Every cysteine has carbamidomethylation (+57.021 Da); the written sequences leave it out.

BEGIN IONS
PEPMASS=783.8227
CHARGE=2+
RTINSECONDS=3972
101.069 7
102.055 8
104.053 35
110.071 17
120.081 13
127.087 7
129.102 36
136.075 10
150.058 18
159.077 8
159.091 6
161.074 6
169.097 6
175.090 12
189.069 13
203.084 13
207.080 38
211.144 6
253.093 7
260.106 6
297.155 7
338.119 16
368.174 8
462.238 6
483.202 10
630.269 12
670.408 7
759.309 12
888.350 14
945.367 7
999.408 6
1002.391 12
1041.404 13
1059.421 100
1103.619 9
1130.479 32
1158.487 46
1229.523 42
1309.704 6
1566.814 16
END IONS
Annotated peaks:
150.058 → y1 +M
207.080 → y2 +G
338.119 → y3 +M
368.174 → b3 +MVH
483.202 → b4 +D
630.269 → b5 +F
759.309 → b6 +E
888.350 → b7 +E
945.367 → b8 +G
1002.391 → b9 +G
1059.421 → b10 +G
1158.487 → b11 +V
1229.523 → b12 +A
189.069 → y2-H2O
1041.404 → b10-H2O
175.090 → int(AM-CO)
203.084 → int(AM)
253.093 → int(HD)
260.106 → int(AMG)
102.055 → imm(E)
104.053 → imm(M)
110.071 → imm(H)
120.081 → imm(F)
Best match: MVHDFEEGGGVAMGM
Confidence: high, 99%
Not ruled out: none
Mods: none
Molecular formula: C65H99N17O22S3
Calculated mass: 1565.6313 Da
Mass error: -0.3 ppm
Share of listed intensity explained: 72%
Cleavages seen: 12 of 14
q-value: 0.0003
Species: Mus musculus
Measured neutral mass: 1565.631 Da
Order not fixed by the main ion series: M1-H3

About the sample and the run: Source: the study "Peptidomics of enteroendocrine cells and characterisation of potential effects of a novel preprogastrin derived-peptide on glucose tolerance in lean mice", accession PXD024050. The sample is from Mus musculus. Digestion enzyme: none used. The mass spectrometer was Q Exactive.